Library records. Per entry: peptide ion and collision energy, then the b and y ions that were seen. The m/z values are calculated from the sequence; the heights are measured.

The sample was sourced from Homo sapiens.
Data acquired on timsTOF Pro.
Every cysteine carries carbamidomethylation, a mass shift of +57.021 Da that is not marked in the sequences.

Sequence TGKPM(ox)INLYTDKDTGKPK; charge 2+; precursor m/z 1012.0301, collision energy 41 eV
m=287.171 i=476 "b3"
m=372.261 i=761 "y3"
m=530.330 i=999 "y5"
m=531.260 i=349 "b5"
m=644.344 i=634 "b6"
m=645.357 i=349 "y6"
m=758.387 i=919 "b7"
m=773.452 i=761 "y7"
m=871.471 i=174 "b8"
m=1034.534 i=380 "b9"
m=1135.582 i=428 "b10"
m=1152.589 i=619 "y10"
m=1379.717 i=650 "y12"
m=1492.801 i=777 "y13"

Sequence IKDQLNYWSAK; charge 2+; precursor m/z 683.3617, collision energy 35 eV
m=242.186 i=347 "b2"
m=305.182 i=581 "y3"
m=357.213 i=724 "b3"
m=485.272 i=999 "b4"
m=491.261 i=367 "y4"
m=598.356 i=734 "b5"
m=654.325 i=560 "y5"
m=712.399 i=449 "b6"
m=768.367 i=387 "y6"
m=881.452 i=438 "y7"
m=1009.510 i=479 "y8"
m=1061.542 i=112 "b8"
m=1124.537 i=540 "y9"
m=1148.573 i=347 "b9"

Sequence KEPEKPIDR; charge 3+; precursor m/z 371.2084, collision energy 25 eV
m=258.145 i=807 "b2"
m=290.146 i=676 "y2"
m=403.230 i=555 "y3"
m=500.283 i=999 "y4"
m=628.378 i=232 "y5"
m=757.420 i=596 "y6"

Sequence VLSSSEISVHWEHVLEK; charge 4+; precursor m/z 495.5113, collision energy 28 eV
m=389.239 i=698 "y3"
m=474.256 i=370 "b5"
m=488.308 i=684 "y4"
m=520.275 i=862 "b10 2+"
m=539.277 i=684 "y8 2+"
m=625.367 i=684 "y5"
m=632.328 i=958 "y10 2+"
m=688.870 i=958 "y11 2+"
m=716.383 i=137 "b7"
m=753.391 i=315 "y12 2+"
m=754.409 i=547 "y6"
m=796.907 i=903 "y13 2+"
m=840.423 i=424 "y14 2+"
m=940.481 i=424 "y16 2+"
m=940.489 i=999 "y7"

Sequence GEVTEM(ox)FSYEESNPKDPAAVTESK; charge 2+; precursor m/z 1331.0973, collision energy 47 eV
m=464.235 i=999 "y4"
m=634.341 i=372 "y6"
m=802.430 i=728 "y8"
m=810.334 i=423 "b7"
m=917.457 i=610 "y9"
m=1142.605 i=711 "y11"

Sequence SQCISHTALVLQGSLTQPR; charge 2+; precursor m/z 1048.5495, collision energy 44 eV
m=272.172 i=443 "y2"
m=376.129 i=103 "b3"
m=400.230 i=659 "y3"
m=501.278 i=505 "y4"
m=576.245 i=536 "b5"
m=614.362 i=577 "y5"
m=701.394 i=340 "y6"
m=713.304 i=628 "b6"
m=758.416 i=999 "y7"
m=814.351 i=360 "b7"
m=885.388 i=227 "b8"
m=886.474 i=360 "y8"
m=998.472 i=288 "b9"
m=999.558 i=546 "y9"
m=1097.541 i=679 "b10"
m=1098.627 i=618 "y10"
m=1211.711 i=103 "y11"
m=1282.748 i=247 "y12"

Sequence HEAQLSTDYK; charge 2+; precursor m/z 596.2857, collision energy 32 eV
m=267.109 i=554 "b2"
m=310.176 i=849 "y2"
m=338.146 i=237 "b3"
m=425.203 i=433 "y3"
m=466.204 i=999 "b4"
m=526.251 i=237 "y4"
m=579.289 i=439 "b5"
m=613.283 i=294 "y5"
m=666.321 i=358 "b6"
m=726.367 i=375 "y6"
m=767.368 i=248 "b7"
m=854.425 i=387 "y7"
m=882.395 i=479 "b8"
m=925.463 i=450 "y8"
m=1045.458 i=271 "b9"
m=1054.505 i=127 "y9"

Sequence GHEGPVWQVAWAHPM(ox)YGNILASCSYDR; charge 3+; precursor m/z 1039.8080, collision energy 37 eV
m=324.130 i=589 "b3"
m=381.152 i=339 "b4"
m=540.241 i=401 "y4"
m=577.273 i=490 "b6"
m=624.301 i=277 "b11 2+"
m=628.290 i=196 "y11 2+"
m=763.352 i=401 "b7"
m=858.341 i=562 "y7"
m=891.411 i=259 "b8"
m=971.425 i=107 "y8"
m=990.479 i=500 "b9"
m=1064.472 i=473 "y18 2+"
m=1114.007 i=268 "y19 2+"
m=1178.036 i=660 "y20 2+"
m=1198.552 i=999 "y10"
m=1271.076 i=446 "y21 2+"
m=1318.633 i=330 "b12"
m=1369.136 i=259 "y23 2+"
m=1462.168 i=339 "y25 2+"